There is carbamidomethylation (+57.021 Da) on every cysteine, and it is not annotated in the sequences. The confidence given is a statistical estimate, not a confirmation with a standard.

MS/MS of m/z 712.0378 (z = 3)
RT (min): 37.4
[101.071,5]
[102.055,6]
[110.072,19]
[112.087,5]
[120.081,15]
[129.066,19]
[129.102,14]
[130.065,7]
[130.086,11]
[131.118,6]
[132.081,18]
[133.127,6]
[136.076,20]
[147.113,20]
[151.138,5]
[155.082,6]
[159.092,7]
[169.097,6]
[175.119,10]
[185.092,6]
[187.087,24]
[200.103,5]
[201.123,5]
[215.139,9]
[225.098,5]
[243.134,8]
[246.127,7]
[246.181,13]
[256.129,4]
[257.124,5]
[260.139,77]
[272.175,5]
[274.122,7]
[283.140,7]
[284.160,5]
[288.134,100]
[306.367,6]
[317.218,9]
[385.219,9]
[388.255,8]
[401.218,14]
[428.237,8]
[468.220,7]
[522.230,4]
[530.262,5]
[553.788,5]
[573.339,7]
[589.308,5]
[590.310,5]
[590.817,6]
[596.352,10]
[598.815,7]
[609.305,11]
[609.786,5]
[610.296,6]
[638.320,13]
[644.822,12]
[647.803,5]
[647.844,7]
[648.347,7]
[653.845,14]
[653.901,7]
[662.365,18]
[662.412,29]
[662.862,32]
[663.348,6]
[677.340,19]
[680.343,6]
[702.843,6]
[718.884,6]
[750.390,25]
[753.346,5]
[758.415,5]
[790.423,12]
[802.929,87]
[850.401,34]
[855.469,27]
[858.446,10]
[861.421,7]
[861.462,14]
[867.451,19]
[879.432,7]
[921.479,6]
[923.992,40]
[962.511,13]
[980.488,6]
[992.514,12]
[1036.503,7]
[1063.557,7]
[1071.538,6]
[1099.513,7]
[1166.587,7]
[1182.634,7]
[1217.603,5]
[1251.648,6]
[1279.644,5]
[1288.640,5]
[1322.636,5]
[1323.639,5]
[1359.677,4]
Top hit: TWLEPAPRGEAAPGQGQAAVK (0.99)
Modified residues: none; Monoisotopic mass: 2133.0967 Da; Explained intensity: 49%; Protein: Homeobox protein Hox-B9 (HOXB9, P17482); Protein positions: 97-117
Annotation:
Imm-Q	101.071
Imm-E	102.055
Imm-R-NH3	112.087
y1-H2O	129.102
y1-NH3	130.086
y1	147.113
PG internal	155.082
Imm-W	159.092
PA internal	169.097
QA internal	200.103
LE-CO internal	215.139
LE internal	243.134
y2	246.181
GQA internal	257.124
a2	260.139
PGQ internal	283.140
b2	288.134
y3	317.218
y4	388.255
b3	401.218
y9 2+	428.237
PGQGQ internal	468.220
b4	530.262
y6	573.339
b5-H2O	609.305
b6-H2O	680.343
y15 2+	718.884
y8	758.415
y17 2+	802.929
y9	855.469
y18-H2O 2+	858.446
y18 2+	867.451
y19 2+	923.992
y13-NH3	1166.587
a12	1251.648
b12	1279.644
b13-NH3	1359.677

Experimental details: Species sampled: Homo sapiens. Sample details: material: T lymphocyte nuclei; silac mix: resting vs IL-2 stimulated 5 min. Digestion was done with trypsin. The method of fragmentation was HCD.